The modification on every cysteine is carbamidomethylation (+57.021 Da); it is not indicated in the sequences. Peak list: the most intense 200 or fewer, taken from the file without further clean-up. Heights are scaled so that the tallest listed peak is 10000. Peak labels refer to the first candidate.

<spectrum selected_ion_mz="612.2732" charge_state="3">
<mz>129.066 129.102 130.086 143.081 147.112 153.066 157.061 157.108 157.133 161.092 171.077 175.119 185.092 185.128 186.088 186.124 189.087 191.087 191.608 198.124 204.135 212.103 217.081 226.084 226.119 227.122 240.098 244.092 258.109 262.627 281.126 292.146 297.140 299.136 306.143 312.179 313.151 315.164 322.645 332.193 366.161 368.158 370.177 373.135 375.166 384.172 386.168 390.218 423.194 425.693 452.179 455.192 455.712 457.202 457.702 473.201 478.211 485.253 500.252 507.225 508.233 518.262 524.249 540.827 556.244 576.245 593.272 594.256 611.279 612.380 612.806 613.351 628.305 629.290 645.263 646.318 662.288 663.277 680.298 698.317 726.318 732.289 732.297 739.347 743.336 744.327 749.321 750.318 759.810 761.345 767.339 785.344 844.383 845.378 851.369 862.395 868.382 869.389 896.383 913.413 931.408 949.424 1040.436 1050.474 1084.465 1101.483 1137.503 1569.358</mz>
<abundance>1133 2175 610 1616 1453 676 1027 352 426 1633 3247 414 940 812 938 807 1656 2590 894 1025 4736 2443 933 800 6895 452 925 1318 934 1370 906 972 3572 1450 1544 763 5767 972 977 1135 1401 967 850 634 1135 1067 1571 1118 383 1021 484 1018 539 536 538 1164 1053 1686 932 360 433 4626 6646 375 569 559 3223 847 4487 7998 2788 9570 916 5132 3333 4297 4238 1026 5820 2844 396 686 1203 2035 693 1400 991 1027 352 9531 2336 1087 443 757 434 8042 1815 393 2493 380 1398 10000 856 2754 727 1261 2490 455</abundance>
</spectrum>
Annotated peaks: {"175.12": "y1 +R", "1137.50": "y10", "186.09": "b2 +GQ", "698.32": "b7", "157.11": "y1-H2O", "258.11": "y5-H2O++", "452.18": "b5-NH3", "680.30": "b7-H2O"}
Candidate sequences: {"GQDPAQTVVCVM[+15.9949]DADGR": 0.60}

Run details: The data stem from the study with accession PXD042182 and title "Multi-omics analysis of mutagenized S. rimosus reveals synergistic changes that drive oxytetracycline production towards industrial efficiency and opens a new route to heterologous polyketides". Sample source (organism): Streptomyces rimosus subsp. rimosus. The protease used was trypsin. The instrument in this experiment was Q Exactive HF. These are deconvoluted peaks, so an ion of higher charge, the precursor included, can appear at its 1+ m/z.